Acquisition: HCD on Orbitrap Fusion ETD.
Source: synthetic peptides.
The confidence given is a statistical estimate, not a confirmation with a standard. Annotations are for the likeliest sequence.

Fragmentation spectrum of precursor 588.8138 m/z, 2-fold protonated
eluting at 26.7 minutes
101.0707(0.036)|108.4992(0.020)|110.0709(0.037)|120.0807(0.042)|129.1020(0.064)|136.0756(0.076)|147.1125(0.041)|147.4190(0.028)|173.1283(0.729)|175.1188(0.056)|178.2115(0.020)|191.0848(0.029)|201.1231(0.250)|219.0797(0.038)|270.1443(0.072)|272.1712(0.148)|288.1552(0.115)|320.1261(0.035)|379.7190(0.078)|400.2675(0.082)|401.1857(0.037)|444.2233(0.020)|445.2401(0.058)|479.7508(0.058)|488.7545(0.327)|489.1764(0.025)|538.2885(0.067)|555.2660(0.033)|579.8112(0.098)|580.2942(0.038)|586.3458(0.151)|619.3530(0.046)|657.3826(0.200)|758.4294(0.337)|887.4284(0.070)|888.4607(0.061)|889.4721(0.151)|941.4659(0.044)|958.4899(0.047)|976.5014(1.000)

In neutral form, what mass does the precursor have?
Mass (neutral) 1175.613 Da, computed as (m/z − 1.00728) × 2.

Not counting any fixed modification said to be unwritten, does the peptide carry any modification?
No, nothing to report.

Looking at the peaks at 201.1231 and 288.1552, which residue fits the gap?
That is a gap of 87.0321, so it matches serine (S) (residue mass 87.0320).

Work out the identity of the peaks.
175.12 y1; 272.17 y2; 400.27 y3; 586.35 y4; 657.38 y5; 758.43 y6; 379.72 y6++; 889.47 y7; 445.24 y7++; 976.50 y8; 488.75 y8++; 538.29 y9++; 201.12 b2; 288.16 b3; 958.49 y8-H2O; 479.75 y8-H2O++; 270.14 b3-H2O; 401.19 b4-H2O; 444.22 b8-H2O++; 173.13 a2; 579.81 precursor-H2O++; 580.29 precursor-NH3++; 191.08 internal SM-CO; 219.08 internal SM; 320.13 internal SMT

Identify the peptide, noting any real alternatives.
TVSMTAWKPR
Conf.: confident, 99%

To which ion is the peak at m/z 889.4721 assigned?
The signal at m/z 889.4721 is annotated y7: the last 7 residues (MTAWKPR), charge 1+.

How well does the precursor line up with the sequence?
Computed m/z 588.8133, giving +0.8 ppm error.

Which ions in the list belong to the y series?
y1, y2, y3, y4, y5, y6, y7, y8 and y9.

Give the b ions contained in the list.
b2 and b3.